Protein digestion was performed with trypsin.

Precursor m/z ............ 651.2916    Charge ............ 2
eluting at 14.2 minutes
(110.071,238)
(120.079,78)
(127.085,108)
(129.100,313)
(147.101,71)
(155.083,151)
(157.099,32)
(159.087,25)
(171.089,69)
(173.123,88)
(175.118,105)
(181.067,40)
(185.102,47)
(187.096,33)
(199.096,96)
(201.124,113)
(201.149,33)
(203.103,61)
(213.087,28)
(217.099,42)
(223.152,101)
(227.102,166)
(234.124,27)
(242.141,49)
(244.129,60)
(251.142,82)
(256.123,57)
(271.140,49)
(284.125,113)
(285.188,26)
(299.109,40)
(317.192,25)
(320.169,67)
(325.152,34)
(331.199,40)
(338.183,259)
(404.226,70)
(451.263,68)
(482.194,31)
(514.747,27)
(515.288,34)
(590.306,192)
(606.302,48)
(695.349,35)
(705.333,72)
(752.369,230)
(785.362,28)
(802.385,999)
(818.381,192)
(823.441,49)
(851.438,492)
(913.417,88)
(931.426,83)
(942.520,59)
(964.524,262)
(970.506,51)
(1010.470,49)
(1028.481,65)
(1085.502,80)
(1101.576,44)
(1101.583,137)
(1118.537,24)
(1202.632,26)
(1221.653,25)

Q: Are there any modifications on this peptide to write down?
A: Modifications to report: none.

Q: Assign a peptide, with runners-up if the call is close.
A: ESGPEPDWSAAR
Probability: 0.99

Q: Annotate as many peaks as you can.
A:
y1 175.118
int. GPE 284.125
y3 317.192
y4 404.226
b5-H2O 482.194
y9++ 514.747
y5 590.306
y6 705.333
y7-NH3 785.362
y7 802.385
y8-H2O 913.417
y8 931.426
y9-H2O 1010.470
y9 1028.481
y10 1085.502
Likely also present: SIHIVGSYVGNR, 2+, precursor 651.35. Ions: b2 201.124, b3 338.183, y6 695.349, y7 752.369, y8 851.438, y9 964.524, y10 1101.583